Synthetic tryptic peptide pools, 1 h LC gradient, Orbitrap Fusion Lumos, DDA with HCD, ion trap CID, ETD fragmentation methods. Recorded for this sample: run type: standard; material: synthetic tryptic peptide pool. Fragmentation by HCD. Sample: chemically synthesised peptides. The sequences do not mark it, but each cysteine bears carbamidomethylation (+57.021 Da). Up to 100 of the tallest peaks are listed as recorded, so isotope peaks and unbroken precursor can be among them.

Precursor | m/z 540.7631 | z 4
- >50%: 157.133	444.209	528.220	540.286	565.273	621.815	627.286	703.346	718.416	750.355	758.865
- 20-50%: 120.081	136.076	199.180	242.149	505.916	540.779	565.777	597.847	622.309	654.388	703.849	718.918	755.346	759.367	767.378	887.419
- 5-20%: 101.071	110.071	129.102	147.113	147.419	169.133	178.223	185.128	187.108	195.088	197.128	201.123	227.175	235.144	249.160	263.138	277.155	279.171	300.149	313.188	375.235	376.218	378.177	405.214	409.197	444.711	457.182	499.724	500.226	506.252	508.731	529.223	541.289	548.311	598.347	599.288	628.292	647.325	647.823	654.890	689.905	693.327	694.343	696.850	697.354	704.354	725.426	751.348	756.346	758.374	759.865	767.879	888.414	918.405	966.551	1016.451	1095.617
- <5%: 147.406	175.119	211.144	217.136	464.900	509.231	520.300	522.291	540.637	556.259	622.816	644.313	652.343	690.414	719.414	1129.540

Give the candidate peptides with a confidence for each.
GHFDAVQYLLEHGASCLSR - 99%

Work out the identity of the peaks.
175.119 (y(1)), 375.235 (y(3)), 693.327 (y(6)), 750.355 (y(7)), 887.419 (y(8)), 444.209 (y(8)^2+), 1016.451 (y(9)), 508.731 (y(9)^2+), 1129.540 (y(10)), 565.273 (y(10)^2+), 621.815 (y(11)^2+), 703.346 (y(12)^2+), 767.378 (y(13)^2+), 195.088 (b(2)), 457.182 (b(4)), 528.220 (b(5)), 627.286 (b(6)), 755.346 (b(7)), 378.177 (b(7)^2+), 918.405 (b(8)), 499.724 (y(9)-H2O^2+), 694.343 (y(12)-H2O^2+), 758.374 (y(13)-H2O^2+), 758.865 (y(13)-NH3^2+), 500.226 (a(5)), 599.288 (a(6)), 199.180 (LL-CO internal), 201.123 (LS internal), 227.175 (LL internal), 249.160 (YL-CO internal), 277.155 (YL internal), 405.214 (QYL internal), 101.071 (immonium Q), 110.071 (immonium H), 120.081 (immonium F), 136.076 (immonium Y), 444.711 (y(8)^2+ 13C), 509.231 (y(9)^2+ 13C), 529.223 (b(5) 13C), 565.777 (y(10)^2+ 13C), 622.309 (y(11)^2+ 13C), 622.816 (y(11)^2+ 13C2), 628.292 (b(6) 13C), 703.849 (y(12)^2+ 13C), 704.354 (y(12)^2+ 13C2), 751.348 (y(7) 13C), 756.346 (b(7) 13C), 759.367 (y(13)-NH3^2+ 13C), 759.865 (y(13)-NH3^2+ 13C2), 767.879 (y(13)^2+ 13C), 888.414 (y(8) 13C)

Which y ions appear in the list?
y1, y3, y6, y7, y8, y9, y10, y11, y12 and y13.

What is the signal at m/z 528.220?
You are looking at b(5) at m/z 528.220, which corresponds to the first 5 residues (GHFDA), charge 1+.

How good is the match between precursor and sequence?
The calculated m/z is 540.7627, so the error is +0.7 ppm.

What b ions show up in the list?
b2, b4, b5, b6, b7 and b8.